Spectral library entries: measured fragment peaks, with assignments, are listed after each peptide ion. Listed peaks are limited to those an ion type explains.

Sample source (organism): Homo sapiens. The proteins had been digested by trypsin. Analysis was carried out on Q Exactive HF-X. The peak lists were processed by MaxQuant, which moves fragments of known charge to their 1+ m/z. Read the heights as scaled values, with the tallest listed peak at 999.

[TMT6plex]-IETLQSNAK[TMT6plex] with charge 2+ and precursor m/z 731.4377
[
{101.071, 30} Q immonium
{230.171, 919} cleaved tag
{315.260, 210} a1
{343.255, 252} b1
{376.276, 238} y1
{444.303, 52} a2
{447.314, 101} y2
{472.297, 229} b2
{545.351, 34} a3
{561.356, 81} y3
{573.345, 162} b3
{648.389, 190} y4
{658.435, 39} a4
{686.430, 124} b4
{722.433, 32} prec-H2O^2+
{759.421, 38} y5-NH3
{776.448, 103} y5
{814.489, 114} b5
{889.531, 61} y6
{901.520, 38} b6
{990.581, 82} y7
{1015.564, 56} b7
{1086.600, 43} b8
{1119.623, 109} y8
{1461.867, 999} prec
]
Reliability: high

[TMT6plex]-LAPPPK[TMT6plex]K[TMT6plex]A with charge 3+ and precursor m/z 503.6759
[
{230.171, 999} cleaved tag
{315.260, 167} a1
{343.255, 307} b1
{386.298, 74} a2
{414.293, 300} b2
{447.314, 77} y2
{901.627, 170} y4
{998.680, 451} y5
{1095.733, 505} y6
{1166.770, 109} y7
]
Reliability: high

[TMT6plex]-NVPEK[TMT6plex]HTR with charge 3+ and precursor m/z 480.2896
[
{102.055, 104} E immonium
{110.072, 668} H immonium
{112.087, 157} R-NH3 immonium
{158.093, 80} y1-NH3
{175.120, 999} y1
{230.171, 710} cleaved tag
{344.214, 146} b1
{385.747, 92} y4^2+
{415.288, 109} a2
{443.282, 173} b2
{669.377, 43} b4
{996.581, 181} y6
{1026.636, 333} b5
{1438.851, 957} prec
]
Reliability: high

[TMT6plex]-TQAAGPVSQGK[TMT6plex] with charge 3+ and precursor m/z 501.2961
[
{101.071, 49} Q immonium
{155.082, 108} internal GP
{169.134, 211} internal PV-CO
{197.129, 38} internal PV
{216.098, 38} internal SQ
{230.171, 724} cleaved tag
{331.219, 50} b1
{376.277, 185} y1
{433.298, 545} y2
{459.278, 150} b2
{530.315, 298} b3
{544.330, 113} y3-NH3
{561.357, 132} y3
{573.357, 37} a4
{601.352, 289} b4
{630.381, 25} y4-H2O
{631.365, 31} y4-NH3
{648.389, 379} y4
{658.374, 999} b5
{826.500, 46} y6-H2O
]
Reliability: high